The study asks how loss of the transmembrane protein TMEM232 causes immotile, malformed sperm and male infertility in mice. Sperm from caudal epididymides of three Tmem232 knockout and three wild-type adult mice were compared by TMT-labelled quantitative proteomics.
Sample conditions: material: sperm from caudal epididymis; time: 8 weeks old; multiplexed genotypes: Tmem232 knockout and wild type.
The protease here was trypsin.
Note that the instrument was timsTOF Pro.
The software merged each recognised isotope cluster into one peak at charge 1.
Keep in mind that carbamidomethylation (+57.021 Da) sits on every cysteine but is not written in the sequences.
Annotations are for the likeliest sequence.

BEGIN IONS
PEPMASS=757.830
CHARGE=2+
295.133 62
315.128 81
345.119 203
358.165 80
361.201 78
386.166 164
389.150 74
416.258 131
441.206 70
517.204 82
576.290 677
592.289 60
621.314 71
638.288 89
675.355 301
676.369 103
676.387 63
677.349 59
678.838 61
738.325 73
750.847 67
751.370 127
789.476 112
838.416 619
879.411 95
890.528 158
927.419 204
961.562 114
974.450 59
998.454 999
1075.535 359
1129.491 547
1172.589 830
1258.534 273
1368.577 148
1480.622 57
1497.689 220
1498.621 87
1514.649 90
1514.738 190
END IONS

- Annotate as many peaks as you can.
  416.258 [y3], 576.290 [y4], 675.355 [y5], 838.416 [y6], 998.454 [y7], 1129.491 [y8], 1258.534 [y9], 386.166 [b4], 517.204 [b5], 1368.577 [y10-H2O], 1514.649 [precursor], 315.128 [internal-GQE], 389.150 [internal-QEM]

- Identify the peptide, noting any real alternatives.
  AGQEMCYVCLQR, high, 99%